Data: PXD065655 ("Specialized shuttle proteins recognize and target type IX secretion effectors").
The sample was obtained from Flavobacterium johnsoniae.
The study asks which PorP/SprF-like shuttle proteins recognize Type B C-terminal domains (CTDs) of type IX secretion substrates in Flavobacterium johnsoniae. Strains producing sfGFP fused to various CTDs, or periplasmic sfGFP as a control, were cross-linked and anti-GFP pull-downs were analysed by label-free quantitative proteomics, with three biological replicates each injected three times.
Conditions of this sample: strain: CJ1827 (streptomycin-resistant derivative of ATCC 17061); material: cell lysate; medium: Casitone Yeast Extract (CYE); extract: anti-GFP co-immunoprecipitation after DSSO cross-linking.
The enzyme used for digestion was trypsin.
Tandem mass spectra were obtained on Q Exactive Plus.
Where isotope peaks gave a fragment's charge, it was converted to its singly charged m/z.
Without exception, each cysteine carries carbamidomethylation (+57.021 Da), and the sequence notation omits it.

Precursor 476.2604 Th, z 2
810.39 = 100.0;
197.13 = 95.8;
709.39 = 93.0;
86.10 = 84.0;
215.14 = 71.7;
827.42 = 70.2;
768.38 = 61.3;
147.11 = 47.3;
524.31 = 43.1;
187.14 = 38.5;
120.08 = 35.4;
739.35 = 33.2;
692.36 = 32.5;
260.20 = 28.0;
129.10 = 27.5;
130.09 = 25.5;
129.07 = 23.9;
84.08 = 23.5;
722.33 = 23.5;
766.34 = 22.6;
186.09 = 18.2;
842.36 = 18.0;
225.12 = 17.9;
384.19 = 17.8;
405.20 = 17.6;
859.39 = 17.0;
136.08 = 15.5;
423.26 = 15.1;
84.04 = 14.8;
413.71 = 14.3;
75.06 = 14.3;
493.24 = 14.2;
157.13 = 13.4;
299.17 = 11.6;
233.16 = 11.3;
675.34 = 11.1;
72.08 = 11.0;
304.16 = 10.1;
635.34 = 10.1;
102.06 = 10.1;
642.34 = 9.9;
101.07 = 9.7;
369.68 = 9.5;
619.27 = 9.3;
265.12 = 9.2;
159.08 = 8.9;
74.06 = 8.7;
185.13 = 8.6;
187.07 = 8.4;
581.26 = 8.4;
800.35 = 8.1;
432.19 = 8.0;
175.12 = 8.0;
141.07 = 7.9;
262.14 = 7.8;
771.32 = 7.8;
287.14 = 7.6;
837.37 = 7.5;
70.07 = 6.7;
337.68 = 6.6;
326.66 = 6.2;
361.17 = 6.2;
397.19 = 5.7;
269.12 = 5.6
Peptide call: EIGQTYLK (very high, 99%)
PTMs: none
Formula: C43H70N10O14
Calculated mass: 950.5073 Da
Precursor error: -1.1 ppm
Protein's organism: Flavobacterium johnsoniae
Order taken from the database: E1-I2, G3-Q4
Fragment annotation:
immonium T	74.06
immonium E-H2O	84.04
immonium K-NH3	84.08
immonium L/I	86.10
immonium Q	101.07
a1	102.06
y1-H2O	129.10
y1-NH3	130.09
immonium Y	136.08
y1	147.11
a2	215.14
b2-H2O	225.12
y2	260.20
GQT-H2O internal	269.12
GQT internal	287.14
IGQ internal	299.17
y3	423.26
y4	524.31
y5-NH3	635.34
y6-NH3	692.36
y6	709.39